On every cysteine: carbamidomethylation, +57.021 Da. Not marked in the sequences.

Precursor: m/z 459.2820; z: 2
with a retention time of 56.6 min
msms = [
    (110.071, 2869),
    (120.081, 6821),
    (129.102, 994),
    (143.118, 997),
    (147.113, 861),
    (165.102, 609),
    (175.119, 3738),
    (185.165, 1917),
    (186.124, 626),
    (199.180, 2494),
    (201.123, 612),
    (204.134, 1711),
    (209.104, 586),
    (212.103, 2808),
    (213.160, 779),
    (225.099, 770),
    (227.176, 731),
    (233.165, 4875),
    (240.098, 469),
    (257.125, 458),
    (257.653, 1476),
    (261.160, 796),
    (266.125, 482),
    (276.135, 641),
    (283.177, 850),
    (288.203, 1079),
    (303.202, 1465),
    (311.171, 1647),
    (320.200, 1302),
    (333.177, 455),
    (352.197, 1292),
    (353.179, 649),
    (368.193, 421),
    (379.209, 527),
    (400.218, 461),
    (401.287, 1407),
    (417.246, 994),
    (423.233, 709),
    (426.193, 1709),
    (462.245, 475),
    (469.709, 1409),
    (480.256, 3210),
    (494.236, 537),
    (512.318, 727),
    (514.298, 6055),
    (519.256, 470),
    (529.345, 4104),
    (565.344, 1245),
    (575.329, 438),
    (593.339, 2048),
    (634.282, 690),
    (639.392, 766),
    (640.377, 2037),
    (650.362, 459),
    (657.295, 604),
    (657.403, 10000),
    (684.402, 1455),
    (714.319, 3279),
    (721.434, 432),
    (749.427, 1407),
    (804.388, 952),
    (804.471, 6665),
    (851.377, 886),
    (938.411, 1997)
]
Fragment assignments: 120.081 -> Imm-F; 175.119 -> y1; 233.165 -> a2; 261.160 -> b2; 288.203 -> y2; 401.287 -> y3; 512.318 -> y4-NH3; 529.345 -> y4; 640.377 -> y5-NH3; 657.403 -> y5; 804.471 -> y6
Possible peptides: {"IFQQLIR": 0.99}
PTMs: none; Chemical formula: C43H72N12O10; Calculated mass: 916.5494 Da; Share of listed intensity explained: 40%; Precursor neutral mass: 916.549 Da; Order taken from the database: none
Apparently also in the isolation window: TLHAGIVGLPNVGK, charge 3, m/z 459.27; its peaks: 147.113 -> y1; 204.134 -> y2; 303.202 -> y3; 352.197 -> b3; 417.246 -> y4; 423.233 -> b4; 480.256 -> b5; 514.298 -> y5; 593.339 -> b6; 684.402 -> y7; 749.427 -> b8

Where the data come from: Protein cleavage by trypsin. These are HCD spectra acquired on Orbitrap Exploris 480.